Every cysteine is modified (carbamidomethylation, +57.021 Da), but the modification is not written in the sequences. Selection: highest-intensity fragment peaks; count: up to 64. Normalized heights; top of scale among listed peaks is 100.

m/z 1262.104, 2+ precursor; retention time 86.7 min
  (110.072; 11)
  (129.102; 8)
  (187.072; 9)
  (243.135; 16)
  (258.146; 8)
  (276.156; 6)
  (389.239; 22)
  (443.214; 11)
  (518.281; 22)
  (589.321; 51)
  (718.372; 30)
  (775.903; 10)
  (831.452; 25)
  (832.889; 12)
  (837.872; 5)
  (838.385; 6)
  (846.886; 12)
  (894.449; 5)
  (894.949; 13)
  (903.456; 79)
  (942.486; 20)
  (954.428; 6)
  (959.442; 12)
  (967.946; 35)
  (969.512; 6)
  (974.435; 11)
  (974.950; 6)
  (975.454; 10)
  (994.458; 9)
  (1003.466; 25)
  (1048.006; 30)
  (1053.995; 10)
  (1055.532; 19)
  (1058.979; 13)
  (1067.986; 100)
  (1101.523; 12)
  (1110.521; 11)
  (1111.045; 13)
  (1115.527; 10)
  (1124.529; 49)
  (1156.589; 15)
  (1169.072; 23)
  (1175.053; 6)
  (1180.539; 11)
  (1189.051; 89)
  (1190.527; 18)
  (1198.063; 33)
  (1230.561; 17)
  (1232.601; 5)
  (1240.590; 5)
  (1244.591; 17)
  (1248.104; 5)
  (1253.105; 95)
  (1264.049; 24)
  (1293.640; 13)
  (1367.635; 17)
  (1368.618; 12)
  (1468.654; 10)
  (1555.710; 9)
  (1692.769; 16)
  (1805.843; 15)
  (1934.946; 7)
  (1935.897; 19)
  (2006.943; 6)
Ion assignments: 276.156 is y2 | 389.239 is y3 | 518.281 is y4 | 589.321 is y5 | 718.372 is y6 | 831.452 is y7 | 1055.532 is y9 | 1156.589 is y10 | 1293.640 is y11 | 903.456 is y15^2 | 1048.006 is y18^2 | 1169.072 is y20^2 | 187.072 is b2 | 1101.523 is b10 | 1230.561 is b11 | 1367.635 is b12 | 1468.654 is b13 | 1555.710 is b14 | 1692.769 is b15 | 846.886 is b15^2 | 1805.843 is b16 | 967.946 is b17^2 | 1003.466 is b18^2 | 1067.986 is b19^2 | 1124.529 is b20^2 | 1189.051 is b21^2 | 129.102 is y1-H2O | 258.146 is y2-H2O | 894.449 is y15-H2O^2 | 894.949 is y15-NH3^2 | 837.872 is b15-H2O^2 | 959.442 is b17-NH3^2 | 994.458 is b18-H2O^2 | 1058.979 is b19-H2O^2 | 1115.527 is b20-H2O^2 | 1180.539 is b21-NH3^2 | 1253.105 is precursor-H2O^2 | 243.135 is EL internal | 443.214 is LEAE internal | 110.072 is imm H
Potential peptides:
#1 GELESSDQVREHTSHLEAELEK (prob. 99%)
Modifications: none
Explained intensity: 78%
Organism: Homo sapiens
Observed mass: 2522.193 Da
Order not shown by the fragments: G1-E2, L3-E4, S5-D7, Q8-R10

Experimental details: Organism(s): Homo sapiens. Recorded for this sample: method: Q Exactive, LC-MS/MS. The protease here was trypsin. Fragment ions were generated by HCD.